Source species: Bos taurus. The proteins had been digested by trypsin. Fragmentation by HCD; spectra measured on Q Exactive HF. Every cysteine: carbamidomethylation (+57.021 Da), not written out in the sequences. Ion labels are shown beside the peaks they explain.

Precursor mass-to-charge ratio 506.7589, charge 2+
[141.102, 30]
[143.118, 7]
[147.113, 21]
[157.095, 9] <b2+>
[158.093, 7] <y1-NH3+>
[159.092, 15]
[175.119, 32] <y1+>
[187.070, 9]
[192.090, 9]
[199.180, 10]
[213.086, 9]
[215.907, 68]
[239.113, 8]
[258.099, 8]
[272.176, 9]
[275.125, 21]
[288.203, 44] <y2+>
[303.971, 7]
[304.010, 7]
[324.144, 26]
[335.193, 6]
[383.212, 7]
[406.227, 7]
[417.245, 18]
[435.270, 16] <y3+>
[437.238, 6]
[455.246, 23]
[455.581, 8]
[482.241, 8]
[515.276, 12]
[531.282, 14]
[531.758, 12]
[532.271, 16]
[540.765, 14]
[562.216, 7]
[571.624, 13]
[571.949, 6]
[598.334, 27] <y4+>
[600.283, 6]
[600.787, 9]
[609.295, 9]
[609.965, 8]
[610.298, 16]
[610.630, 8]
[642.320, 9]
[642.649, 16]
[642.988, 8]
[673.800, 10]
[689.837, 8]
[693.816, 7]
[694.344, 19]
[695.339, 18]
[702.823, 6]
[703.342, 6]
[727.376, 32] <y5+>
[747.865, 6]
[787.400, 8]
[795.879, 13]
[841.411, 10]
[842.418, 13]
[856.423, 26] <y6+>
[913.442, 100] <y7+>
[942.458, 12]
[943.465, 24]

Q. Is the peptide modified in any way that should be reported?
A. None to report.

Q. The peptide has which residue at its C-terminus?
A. Arginine [R].

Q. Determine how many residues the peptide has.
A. Residues: 8.

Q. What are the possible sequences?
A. VGEEYFLR, 99%

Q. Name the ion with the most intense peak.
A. What appears at m/z 913.442 is y7+, namely the last 7 residues (GEEYFLR), charge 1+.

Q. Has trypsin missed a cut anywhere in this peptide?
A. None were missed.